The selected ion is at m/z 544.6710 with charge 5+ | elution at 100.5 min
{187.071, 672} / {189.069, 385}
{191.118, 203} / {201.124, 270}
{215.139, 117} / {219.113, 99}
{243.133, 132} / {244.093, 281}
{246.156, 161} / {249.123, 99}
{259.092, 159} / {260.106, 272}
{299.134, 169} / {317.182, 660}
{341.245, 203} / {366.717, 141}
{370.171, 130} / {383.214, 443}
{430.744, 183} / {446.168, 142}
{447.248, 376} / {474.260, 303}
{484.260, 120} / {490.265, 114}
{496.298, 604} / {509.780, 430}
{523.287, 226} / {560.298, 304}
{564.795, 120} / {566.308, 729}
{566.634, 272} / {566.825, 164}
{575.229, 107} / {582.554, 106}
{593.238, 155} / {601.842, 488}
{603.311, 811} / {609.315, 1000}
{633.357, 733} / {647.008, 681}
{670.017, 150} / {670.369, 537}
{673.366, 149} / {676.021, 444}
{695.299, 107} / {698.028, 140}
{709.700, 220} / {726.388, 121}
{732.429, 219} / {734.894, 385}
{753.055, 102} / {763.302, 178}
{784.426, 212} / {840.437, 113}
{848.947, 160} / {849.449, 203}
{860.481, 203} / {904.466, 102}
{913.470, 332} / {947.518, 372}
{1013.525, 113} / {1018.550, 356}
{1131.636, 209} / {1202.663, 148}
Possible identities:
  GEGMAFTSLEEVEHALASGAVHLHAR, 0.99
PTMs: none | Theoretical neutral mass: 2718.3184 Da | Intensity explained: 78% | Protein: DNA-directed RNA polymerase subunit beta' (rpoC, A1B017) | Protein positions: 525-550 | Order taken from the database: G1-E2, M4-A5, G19-A20, A25-R26
Peak labels: b2 = 187.071 | int. GM = 189.069 | int. AF-CO = 191.118 | int. SL = 201.124 | int. LE-CO = 215.139 | int. AF = 219.113 | int. LE = 243.133 | b3 = 244.093 | y2 = 246.156 | int. FT = 249.123 | int. EE = 259.092 | int. GMA = 260.106 | y5^2 = 317.182 | y6^2 = 366.717 | y3 = 383.214 | y8^2 = 430.744 | b5 = 446.168 | y13^3 = 447.248 | y9^2 = 474.260 | y14^3 = 490.265 | y4 = 496.298 | y10^2 = 509.780 | y15^3 = 523.287 | b6-H2O = 575.229 | b6 = 593.238 | y12^2 = 601.842 | y17^3 = 609.315 | y5 = 633.357 | y18^3 = 647.008 | y13^2 = 670.369 | y19^3 = 676.021 | y20^3 = 709.700 | y6 = 732.429 | y14^2 = 734.894 | b8-H2O = 763.302 | y15^2 = 784.426 | y16-NH3^2 = 840.437 | y16^2 = 848.947 | y16^2+i = 849.449 | y8 = 860.481 | y17-H2O^2 = 904.466 | y17^2 = 913.470 | y9 = 947.518 | y19^2 = 1013.525 | y10 = 1018.550 | y11 = 1131.636 | y12 = 1202.663

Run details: Sample origin: Paracoccus denitrificans SD1. Experimental condition: material: cells. Digestion was done with trypsin. These are HCD spectra acquired on Orbitrap Exploris 480.